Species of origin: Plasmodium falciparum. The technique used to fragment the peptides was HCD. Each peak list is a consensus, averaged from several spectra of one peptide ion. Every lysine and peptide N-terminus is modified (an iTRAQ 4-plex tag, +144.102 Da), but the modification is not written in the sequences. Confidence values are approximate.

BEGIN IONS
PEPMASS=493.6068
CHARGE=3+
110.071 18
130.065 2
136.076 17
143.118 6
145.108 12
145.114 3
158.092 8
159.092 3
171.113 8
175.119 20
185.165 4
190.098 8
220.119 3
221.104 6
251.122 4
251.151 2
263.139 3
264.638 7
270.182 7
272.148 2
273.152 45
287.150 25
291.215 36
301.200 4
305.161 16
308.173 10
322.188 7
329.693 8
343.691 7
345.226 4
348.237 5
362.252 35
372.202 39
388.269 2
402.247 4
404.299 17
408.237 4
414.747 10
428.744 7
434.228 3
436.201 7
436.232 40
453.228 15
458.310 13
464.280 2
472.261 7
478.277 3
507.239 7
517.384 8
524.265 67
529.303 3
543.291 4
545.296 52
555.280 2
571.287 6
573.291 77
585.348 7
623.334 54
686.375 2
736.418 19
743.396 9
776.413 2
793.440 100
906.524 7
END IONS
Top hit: YQHIGLVAMFR
Probability: 99%
Competing matches: nothing close
Modified residues: only the fixed ones | Calculated monoisotopic mass: 1477.7986 Da | Backbone bonds with an ion: 10 of 10
Fragment assignments:
  175.12 y1
  322.19 y2
  453.23 y3
  524.27 y4
  623.33 y5
  736.42 y6
  793.44 y7
  906.52 y8
  308.17 b1
  436.23 b2
  573.29 b3
  287.15 b3++
  686.38 b4
  343.69 b4++
  743.40 b5
  372.20 b5++
  428.74 b6++
  478.28 b7++
  158.09 y1-NH3
  305.16 y2-NH3
  436.20 y3-NH3
  507.24 y4-NH3
  776.41 y7-NH3
  555.28 b3-H2O
  408.24 a2
  545.30 a3
  143.12 internal IG-CO
  171.11 internal IG
  251.15 internal HI
  270.18 internal GLV
  110.07 H immonium
  136.08 Y immonium
  145.11 intact tag